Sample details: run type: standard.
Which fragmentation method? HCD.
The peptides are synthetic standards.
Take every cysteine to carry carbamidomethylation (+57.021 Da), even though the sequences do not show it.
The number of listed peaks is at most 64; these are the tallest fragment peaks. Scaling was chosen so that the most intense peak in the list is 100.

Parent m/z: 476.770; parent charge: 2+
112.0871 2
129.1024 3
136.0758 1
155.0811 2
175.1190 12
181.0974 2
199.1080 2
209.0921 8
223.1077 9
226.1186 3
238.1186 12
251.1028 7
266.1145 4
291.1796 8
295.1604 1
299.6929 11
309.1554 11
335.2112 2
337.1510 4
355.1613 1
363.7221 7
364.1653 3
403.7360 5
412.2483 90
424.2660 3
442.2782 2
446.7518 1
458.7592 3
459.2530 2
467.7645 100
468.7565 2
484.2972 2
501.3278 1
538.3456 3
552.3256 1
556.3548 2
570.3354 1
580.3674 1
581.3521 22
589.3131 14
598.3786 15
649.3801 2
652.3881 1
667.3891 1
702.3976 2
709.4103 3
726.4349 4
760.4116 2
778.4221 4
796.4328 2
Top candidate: EPGAPGLRR
Est. probability: 99%
Modifications: none | Backbone bonds with an ion: 6 of 8 | Stretches of unproven order: G6-R8
Fragment annotation: 112.0871: Imm-R-NH3 | 155.0811: internal PG | 175.1190: y1 | 199.1080: a2 | 209.0921: b2-H2O | 226.1186: internal PGA | 266.1145: b3-H2O | 291.1796: y5-NH3²⁺ | 299.6929: y5²⁺ | 335.2112: y6²⁺ | 337.1510: b4-H2O | 355.1613: b4 | 363.7221: y7²⁺ | 403.7360: y8-NH3²⁺ | 412.2483: y8²⁺ | 424.2660: internal PGLR | 467.7645: parent-H2O²⁺ | 484.2972: y4-NH3 | 501.3278: y4 | 581.3521: y5-NH3 | 598.3786: y5 | 652.3881: y6-NH3 | 709.4103: y7-NH3 | 726.4349: y7 | 760.4116: b8-H2O | 778.4221: b8